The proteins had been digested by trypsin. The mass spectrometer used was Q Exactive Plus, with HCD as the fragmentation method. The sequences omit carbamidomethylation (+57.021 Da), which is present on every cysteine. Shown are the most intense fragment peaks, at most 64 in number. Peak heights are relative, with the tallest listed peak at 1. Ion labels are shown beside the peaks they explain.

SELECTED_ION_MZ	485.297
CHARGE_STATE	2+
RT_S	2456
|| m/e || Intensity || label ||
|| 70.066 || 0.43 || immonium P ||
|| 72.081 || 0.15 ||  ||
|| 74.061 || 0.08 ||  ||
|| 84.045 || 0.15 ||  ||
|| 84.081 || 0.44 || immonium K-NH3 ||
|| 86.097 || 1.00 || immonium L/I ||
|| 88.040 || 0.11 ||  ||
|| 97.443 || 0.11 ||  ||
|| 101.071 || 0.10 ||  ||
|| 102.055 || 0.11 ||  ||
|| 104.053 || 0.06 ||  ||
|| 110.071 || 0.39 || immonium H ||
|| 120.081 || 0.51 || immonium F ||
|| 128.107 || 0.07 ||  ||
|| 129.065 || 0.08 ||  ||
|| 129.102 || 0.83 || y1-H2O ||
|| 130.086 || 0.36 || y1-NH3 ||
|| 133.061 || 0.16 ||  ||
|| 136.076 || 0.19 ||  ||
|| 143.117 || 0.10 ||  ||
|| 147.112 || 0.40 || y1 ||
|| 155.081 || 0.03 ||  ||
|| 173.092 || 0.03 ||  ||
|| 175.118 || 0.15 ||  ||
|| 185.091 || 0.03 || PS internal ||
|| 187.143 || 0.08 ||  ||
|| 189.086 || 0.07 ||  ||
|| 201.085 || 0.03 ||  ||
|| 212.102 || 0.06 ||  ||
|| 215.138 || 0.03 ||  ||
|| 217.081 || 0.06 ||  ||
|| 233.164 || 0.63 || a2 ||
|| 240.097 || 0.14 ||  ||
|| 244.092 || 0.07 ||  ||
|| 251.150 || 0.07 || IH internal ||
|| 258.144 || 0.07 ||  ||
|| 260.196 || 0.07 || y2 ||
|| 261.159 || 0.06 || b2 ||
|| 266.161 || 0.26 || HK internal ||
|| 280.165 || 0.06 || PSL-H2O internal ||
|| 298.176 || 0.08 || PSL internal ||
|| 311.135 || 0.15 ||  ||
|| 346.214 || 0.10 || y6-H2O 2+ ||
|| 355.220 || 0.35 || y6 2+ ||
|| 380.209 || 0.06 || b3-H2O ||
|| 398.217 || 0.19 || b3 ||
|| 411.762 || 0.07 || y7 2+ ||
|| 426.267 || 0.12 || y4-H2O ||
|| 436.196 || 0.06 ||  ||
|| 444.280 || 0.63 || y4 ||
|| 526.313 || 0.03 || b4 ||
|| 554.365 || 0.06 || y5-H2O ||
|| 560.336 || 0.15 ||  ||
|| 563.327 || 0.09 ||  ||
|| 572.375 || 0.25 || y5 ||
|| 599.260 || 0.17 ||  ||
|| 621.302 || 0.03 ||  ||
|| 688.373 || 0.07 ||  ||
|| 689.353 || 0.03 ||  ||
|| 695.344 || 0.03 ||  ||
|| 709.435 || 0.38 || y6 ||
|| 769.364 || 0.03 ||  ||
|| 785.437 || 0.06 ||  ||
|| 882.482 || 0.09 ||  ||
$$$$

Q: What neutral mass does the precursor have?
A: Using (m/z − 1.00728) × 2, the mass is 968.579 Da.

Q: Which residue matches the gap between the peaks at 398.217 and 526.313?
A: The match is lysine (K): gap 128.096, residue mass 128.095.

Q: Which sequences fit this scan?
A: FIHKPSLK [99%]

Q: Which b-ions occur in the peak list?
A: b2, b3 and b4.

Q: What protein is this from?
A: Alpha-1,3/1,6-mannosyltransferase ALG2 (Alg2, Q9DBE8), residues 376 to 383.

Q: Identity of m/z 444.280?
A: Ion y4 is the peak at m/z 444.280: the last 4 residues (PSLK), charge 1+.